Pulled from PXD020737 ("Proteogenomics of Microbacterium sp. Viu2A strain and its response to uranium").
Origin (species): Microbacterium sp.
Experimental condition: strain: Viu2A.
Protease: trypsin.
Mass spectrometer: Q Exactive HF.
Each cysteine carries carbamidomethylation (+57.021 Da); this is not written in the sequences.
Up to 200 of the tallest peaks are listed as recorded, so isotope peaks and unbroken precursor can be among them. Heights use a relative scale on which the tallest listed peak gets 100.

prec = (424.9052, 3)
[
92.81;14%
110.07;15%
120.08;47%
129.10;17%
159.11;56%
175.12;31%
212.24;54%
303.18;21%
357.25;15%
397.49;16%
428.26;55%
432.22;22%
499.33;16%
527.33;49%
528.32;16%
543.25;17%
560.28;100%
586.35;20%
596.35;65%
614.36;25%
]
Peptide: RITGVSVQEQR
Confidence in the match: 0.99
Other possibilities: none close
Monoisotopic mass: 1271.6946 Da
Precursor error: -0.6 ppm
Intensity explained: 60%
Cleavages seen: 7 of 10
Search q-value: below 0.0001
Residues whose order the peaks leave open: R1-G4
Peak assignments:
- y1+, 175.12
- y2+, 303.18
- b4+, 428.26
- y3+, 432.22
- a5+, 499.33
- b5+, 527.33
- y4-NH3+, 543.25
- y4+, 560.28
- b6-H2O+, 596.35
- b6+, 614.36